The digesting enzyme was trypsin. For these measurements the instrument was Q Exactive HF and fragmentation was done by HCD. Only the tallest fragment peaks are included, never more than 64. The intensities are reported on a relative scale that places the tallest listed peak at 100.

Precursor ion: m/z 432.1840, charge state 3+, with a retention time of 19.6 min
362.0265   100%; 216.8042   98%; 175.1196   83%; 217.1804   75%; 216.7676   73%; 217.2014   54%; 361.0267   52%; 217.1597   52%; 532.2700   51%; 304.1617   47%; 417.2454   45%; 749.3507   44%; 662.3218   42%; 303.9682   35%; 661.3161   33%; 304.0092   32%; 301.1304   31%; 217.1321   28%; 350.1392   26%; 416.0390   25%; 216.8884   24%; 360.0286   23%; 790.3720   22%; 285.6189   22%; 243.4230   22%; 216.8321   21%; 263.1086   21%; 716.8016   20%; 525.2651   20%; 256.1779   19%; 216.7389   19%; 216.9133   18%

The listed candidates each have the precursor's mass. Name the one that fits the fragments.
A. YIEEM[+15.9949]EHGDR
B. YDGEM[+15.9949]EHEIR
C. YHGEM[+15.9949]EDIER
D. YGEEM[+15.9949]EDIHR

Option C, YHGEM[+15.9949]EDIER. For the b and y ions, the match counts are 1 for A, 2 for B, 6 for C and 2 for D.

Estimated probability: 99%
Interpreted peaks:
- y1+, 175.1196
- y4+, 532.2700
- y2+, 304.1617
- y3+, 417.2454
- y5+, 661.3161
- b2+, 301.1304